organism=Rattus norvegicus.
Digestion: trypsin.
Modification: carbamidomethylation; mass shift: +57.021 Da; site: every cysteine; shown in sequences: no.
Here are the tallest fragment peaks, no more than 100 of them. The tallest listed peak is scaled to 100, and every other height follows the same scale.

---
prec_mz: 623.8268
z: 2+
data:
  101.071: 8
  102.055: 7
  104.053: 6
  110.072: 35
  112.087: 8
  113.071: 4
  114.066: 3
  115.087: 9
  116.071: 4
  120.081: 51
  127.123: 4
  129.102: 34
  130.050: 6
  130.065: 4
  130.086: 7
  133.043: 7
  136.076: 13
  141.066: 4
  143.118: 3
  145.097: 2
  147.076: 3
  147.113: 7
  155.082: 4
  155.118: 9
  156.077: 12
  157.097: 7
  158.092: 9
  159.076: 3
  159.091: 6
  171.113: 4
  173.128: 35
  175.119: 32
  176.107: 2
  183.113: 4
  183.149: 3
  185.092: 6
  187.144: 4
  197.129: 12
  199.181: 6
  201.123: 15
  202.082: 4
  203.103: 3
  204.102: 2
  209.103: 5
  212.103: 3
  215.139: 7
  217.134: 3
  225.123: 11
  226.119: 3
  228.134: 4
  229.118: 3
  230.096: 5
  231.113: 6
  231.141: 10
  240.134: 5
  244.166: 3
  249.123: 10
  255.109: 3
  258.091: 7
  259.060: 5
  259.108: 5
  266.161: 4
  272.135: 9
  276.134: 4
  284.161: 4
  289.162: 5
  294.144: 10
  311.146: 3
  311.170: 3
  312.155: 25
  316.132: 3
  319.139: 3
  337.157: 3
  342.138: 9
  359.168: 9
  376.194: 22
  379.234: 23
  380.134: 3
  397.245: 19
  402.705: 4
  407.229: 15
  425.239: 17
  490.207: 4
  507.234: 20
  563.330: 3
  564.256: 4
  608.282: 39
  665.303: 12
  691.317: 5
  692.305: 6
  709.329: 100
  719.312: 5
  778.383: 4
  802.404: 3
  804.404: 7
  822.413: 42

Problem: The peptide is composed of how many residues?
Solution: It contains 11 residues.

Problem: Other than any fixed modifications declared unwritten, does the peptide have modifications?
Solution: Yes, the peptide is modified: cyclisation to pyroglutamate on the N-terminus.

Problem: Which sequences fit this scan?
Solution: [Gln->pyro-Glu]-QLSLLTTMSNR (prob. 99%)

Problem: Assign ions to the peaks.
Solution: {"709.329": "y6", "822.413": "y7", "608.282": "y5", "173.128": "int(LS-CO)", "175.119": "y1", "312.155": "b3", "376.194": "y3", "507.234": "y4", "397.245": "a4", "425.239": "b4", "407.229": "b4-H2O", "201.123": "int(LS)", "197.129": "a2", "225.123": "b2", "294.144": "b3-H2O", "158.092": "y1-NH3", "359.168": "y3-NH3", "272.135": "y2-NH3", "101.071": "immonium Q", "112.087": "immonium R-NH3", "804.404": "y7-H2O", "215.139": "int(LT)", "104.053": "immonium M", "185.092": "int(TT-H2O)", "692.305": "y6-NH3", "691.317": "y6-H2O", "289.162": "y2", "187.144": "int(LT-CO)", "490.207": "y4-NH3", "202.082": "int(SN)", "402.705": "y7-H2O^2+", "284.161": "a3", "183.113": "int(LS-H2O)", "203.103": "int(TT)"}

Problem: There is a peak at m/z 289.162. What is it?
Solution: At m/z 289.162 the ion is y2, which denotes the last 2 residues (NR), charge 1+.

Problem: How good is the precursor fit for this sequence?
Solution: From the calculated m/z, 623.8266, an error of +0.3 ppm follows.